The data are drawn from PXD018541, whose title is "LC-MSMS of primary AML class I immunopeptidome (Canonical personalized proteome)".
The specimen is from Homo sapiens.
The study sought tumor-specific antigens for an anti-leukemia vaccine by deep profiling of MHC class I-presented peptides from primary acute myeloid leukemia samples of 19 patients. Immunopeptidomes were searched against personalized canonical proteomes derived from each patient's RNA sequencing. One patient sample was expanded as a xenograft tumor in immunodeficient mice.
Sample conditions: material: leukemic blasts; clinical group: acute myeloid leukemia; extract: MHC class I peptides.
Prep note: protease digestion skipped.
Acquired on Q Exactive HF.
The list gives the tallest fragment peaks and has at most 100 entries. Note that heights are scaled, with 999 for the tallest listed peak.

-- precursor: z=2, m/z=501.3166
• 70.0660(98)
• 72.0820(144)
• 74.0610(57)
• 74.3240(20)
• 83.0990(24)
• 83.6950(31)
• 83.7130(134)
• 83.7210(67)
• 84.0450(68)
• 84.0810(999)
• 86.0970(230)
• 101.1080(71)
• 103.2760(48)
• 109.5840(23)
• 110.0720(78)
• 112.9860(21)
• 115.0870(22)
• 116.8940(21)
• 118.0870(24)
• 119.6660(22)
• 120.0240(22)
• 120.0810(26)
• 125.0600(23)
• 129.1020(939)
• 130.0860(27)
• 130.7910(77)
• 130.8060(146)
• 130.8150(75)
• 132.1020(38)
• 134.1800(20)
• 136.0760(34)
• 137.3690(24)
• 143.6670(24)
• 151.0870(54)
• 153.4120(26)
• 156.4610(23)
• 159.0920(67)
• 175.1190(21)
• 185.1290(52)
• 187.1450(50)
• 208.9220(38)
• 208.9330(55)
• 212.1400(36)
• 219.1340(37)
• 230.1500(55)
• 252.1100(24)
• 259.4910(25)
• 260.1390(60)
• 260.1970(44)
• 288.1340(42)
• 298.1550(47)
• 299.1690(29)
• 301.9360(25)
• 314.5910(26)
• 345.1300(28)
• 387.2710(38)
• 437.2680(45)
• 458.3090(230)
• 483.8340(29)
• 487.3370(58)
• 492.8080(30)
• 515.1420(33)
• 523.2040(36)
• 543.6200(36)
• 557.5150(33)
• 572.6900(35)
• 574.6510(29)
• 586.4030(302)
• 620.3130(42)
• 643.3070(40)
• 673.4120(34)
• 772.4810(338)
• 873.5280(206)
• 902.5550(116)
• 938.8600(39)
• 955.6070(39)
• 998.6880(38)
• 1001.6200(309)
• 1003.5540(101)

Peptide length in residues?
8 residues.

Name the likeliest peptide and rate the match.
{"KTWKAIRV": 0.99}

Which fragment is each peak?
72.0820 = immonium V, 74.0610 = immonium T, 84.0810 = immonium K-NH3, 86.0970 = immonium L/I, 101.1080 = a1, 118.0870 = y1, 159.0920 = immonium W, 212.1400 = b2-H2O, 230.1500 = b2, 387.2710 = y3, 437.2680 = y7++, 458.3090 = y4, 492.8080 = parent-NH3++, 586.4030 = y5, 772.4810 = y6, 873.5280 = y7, 1001.6200 = parent

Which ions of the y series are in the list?
y1, y3, y4, y5, y6 and y7.